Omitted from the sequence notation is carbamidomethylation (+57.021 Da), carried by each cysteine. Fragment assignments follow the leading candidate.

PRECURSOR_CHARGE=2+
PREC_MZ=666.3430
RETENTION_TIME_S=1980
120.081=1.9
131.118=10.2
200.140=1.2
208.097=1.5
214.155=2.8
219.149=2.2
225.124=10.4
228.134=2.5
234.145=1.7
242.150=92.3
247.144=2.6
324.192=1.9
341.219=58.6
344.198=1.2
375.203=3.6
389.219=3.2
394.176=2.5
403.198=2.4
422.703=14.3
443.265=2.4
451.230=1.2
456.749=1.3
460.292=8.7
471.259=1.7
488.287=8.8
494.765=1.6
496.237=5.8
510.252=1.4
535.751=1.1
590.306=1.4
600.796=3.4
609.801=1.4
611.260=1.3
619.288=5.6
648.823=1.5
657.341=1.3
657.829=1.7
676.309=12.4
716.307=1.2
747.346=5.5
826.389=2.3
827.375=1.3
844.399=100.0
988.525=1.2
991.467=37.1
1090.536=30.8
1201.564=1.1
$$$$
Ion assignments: 234.145 y2 +SK, 394.176 y3 +C, 619.288 y5 +PQ, 676.309 y6 +G, 747.346 y7 +A, 844.399 y8 +P, 422.703 y8^2, 991.467 y9 +F, 496.237 y9^2, 1090.536 y10 +V, 609.801 y11^2 +Q, 242.150 b2 +LQ, 341.219 b3 +V, 488.287 b4 +F, 826.389 y8-H2O, 827.375 y8-NH3, 1201.564 y11-NH3, 600.796 y11-H2O^2, 225.124 b2-NH3, 324.192 b3-NH3, 471.259 b4-NH3, 214.155 a2, 460.292 a4, 657.341 parent-H2O^2, 657.829 parent-NH3^2, 200.140 int(QV-CO), 219.149 int(VF-CO), 228.134 int(QV), 247.144 int(VF), 344.198 int(VFP), 375.203 int(QVF), 451.230 int(PAGPQ), 611.260 int(PAGPQC), 120.081 imm(F)
Match: LQVFPAGPQCSK
Match probability: 99%
Elemental formula: C59H94N16O17S; Theoretical neutral mass: 1330.6704 Da; Precursor mass error: +0.8 ppm; Matched intensity: 93%; Neutral mass: 1330.671 Da

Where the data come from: The sample: run type: standard. Fragmented using HCD. The sample consists of synthetic peptides.